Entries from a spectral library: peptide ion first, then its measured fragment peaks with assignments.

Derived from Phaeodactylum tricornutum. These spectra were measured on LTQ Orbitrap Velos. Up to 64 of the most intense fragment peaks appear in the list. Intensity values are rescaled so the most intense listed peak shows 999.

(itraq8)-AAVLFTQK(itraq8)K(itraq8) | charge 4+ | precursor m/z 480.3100
141.093 40
143.099 40
145.100 45
145.109 43
147.110 28
153.110 54
157.097 33
158.081 29
159.103 33
161.110 56
162.094 34
201.183 151
203.183 43
219.193 157
221.193 84
230.113 46 internal TQ
231.112 26 internal FT-18
233.165 58 internal LF-28
249.123 26 internal FT
261.159 29 internal LF
273.680 42
305.202 29
305.214 71 cleaved tag
320.144 65
330.222 39
331.708 25
371.578 29 y4^3
376.247 150 b1
388.284 39
414.595 38
418.294 56
419.291 58 a2
441.809 28
442.309 312 y2^2
446.279 36
447.283 660 b2
451.315 337 y1
462.206 29
475.804 43 precursor-18^4
476.057 36 precursor-17^4
497.825 99 y3-17^2
506.339 248 y3^2
518.356 85 a3
530.256 30
545.350 59
546.352 999 b3
556.361 81
556.862 575 y4^2
561.855 26
579.410 33
621.391 163 y5-18^2
629.897 70
630.396 571 y5^2
658.436 36
659.436 532 b4
677.933 78 y6-18^2
686.938 196 y6^2
690.441 27
793.487 25
806.505 80 b5
808.515 71
955.583 68
1041.604 48
1068.670 29
Estimated confidence: 0.99

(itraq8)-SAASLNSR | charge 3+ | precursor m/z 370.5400
110.071 289
127.774 84
129.101 82
143.100 78
149.044 104
153.108 773
153.776 83
159.103 385
160.087 598
161.110 218
162.094 532
167.320 79
173.128 146
175.118 167 y1
178.587 85
187.717 90
212.964 105
228.482 109
252.937 182
258.166 87
264.139 103
271.852 239
272.159 390 internal ASL
272.862 391
289.864 505
300.142 100
315.168 149 y6-18^2
328.080 368
344.714 317
349.178 107
351.819 698
361.711 133
364.536 119 precursor-18^3
364.889 76
374.230 447
376.192 902 y3
392.241 390 b1
399.285 92
404.576 80
406.254 163
431.788 120
445.266 149 b2-18
451.313 409
463.278 595 b2
468.741 87
488.653 104
489.276 381 y4
534.313 248 b3
543.314 117
564.398 132
576.306 999 y5
577.292 123
580.314 98
621.337 114 b4
629.334 257 y6-18
647.347 330 y6
787.396 207
863.166 91
942.086 81
1038.557 84
1044.754 103
1243.064 85
1378.343 120
1444.424 81
Estimated confidence: 0.90

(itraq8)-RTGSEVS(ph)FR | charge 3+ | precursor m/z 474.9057
102.054 12 imm. E
110.071 10
112.086 17 imm. R-17
139.086 11
145.102 13
147.109 12
153.107 29
154.049 11
158.091 25 y1-17
159.103 31
160.088 14
161.110 18
162.093 17
163.111 10
172.076 10
175.119 93 y1
201.182 12
219.193 20
221.193 10
231.158 27 b1^2
305.207 25 cleaved tag
322.187 36 y2
322.236 11
362.230 75
374.877 30
375.210 35
391.204 11 y3-98
404.236 36
418.230 66 b5^2
418.292 47
427.569 28
432.243 11
432.578 13
436.241 63
441.911 81
442.245 999 precursor-98^3
444.282 30
447.318 65
448.248 73
453.764 13
467.765 19 b6^2
490.275 50 y4-98
502.275 33 b7-98^2
561.810 102
575.808 14 b8-98^2
584.327 16
584.813 14
588.807 25
589.811 35
591.814 38
593.327 11
602.358 11 b3-17
619.318 30 y5-98
706.339 20 y6-98
763.373 23 y7-98
764.367 11 y7-98 M+1
835.449 13 b5
864.417 27 y8-98
Estimated confidence: 0.99

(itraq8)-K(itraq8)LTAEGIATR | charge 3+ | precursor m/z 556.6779
110.071 93
136.076 140
141.094 135
143.102 84
143.109 92
145.107 125
147.109 210
149.116 129
157.097 89
158.092 101 y1-17
159.104 119
161.111 94
162.096 79
163.110 107
175.118 547 y1
201.183 394
203.183 283
205.190 114
219.193 399
221.194 202
223.203 99
259.138 104 y2-17
305.210 271 cleaved tag
322.234 79
330.177 111 y3-17
368.757 125
369.256 851 b1^2
411.796 135
425.796 292 b2^2
443.195 311
451.312 180
467.315 136 b3-18^2
475.826 84
476.317 150 b3^2
503.294 95
512.334 89
517.310 377 y5
542.334 129
550.671 98 precursor-18^3
576.366 126 b5^2
604.376 106
604.873 452 b6^2
646.349 193 y6
661.410 134 b7^2
682.410 999
696.939 155 b8^2
717.391 312 y7
724.415 120
724.918 154
725.421 224
740.959 87
751.452 101
752.450 211
754.457 257
760.441 92
760.956 81
761.457 271
763.460 286
808.499 161
818.434 525 y8
931.519 595 y9
1059.619 163
1145.644 132
1363.847 111
Estimated confidence: 0.99